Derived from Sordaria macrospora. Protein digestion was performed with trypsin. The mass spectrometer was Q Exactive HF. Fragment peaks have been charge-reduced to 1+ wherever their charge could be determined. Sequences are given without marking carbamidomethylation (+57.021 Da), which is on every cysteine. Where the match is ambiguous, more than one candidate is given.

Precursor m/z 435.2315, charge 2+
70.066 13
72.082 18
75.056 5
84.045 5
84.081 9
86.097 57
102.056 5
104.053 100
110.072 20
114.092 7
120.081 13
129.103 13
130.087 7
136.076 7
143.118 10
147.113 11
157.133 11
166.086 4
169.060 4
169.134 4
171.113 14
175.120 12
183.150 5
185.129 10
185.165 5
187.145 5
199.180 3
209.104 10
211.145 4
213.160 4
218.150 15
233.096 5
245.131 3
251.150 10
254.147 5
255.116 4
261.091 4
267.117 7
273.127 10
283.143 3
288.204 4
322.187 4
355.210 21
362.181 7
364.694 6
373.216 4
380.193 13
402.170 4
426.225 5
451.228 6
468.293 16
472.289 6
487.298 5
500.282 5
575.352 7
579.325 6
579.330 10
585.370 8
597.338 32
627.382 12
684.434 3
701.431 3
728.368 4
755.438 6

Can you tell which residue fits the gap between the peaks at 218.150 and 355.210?
Between the peaks lies a gap of 137.060, matching histidine (H), for which the residue mass is 137.059.

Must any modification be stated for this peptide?
Yes, the peptide has formylation on the N-terminus.

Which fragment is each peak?
* 147.113 = y1
* 218.150 = y2
* 355.210 = y3
* 468.293 = y4
* 597.338 = y5
* 364.694 = y6 2+
* 273.127 = b2
* 402.170 = b3
* 362.181 = b6 2+
* 129.103 = y1-H2O
* 130.087 = y1-NH3
* 579.325 = y5-H2O
* 255.116 = b2-H2O
* 114.092 = a1
* 245.131 = a2
* 426.225 = precursor-H2O 2+
* 209.104 = HA internal
* 233.096 = ME-CO internal
* 251.150 = LH internal
* 261.091 = ME internal
* 322.187 = LHA internal
* 380.193 = ELH internal
* 451.228 = ELHA internal
* 84.045 = immonium E-H2O
* 84.081 = immonium K-NH3
* 86.097 = immonium L/I
* 102.056 = immonium E
* 104.053 = immonium M
* 110.072 = immonium H

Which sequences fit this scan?
- [Formyl]-LMELHAK (probable)

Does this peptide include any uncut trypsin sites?
No, none.

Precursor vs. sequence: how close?
The calculated m/z is 435.2311, so the error is +0.9 ppm.

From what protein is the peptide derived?
Glutamine synthetase (SMACR_09041, A0A8S8ZJC2), residues 123 to 129.

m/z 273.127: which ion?
mz=273.127; ion=b2; description=the first 2 residues (LM), charge 1+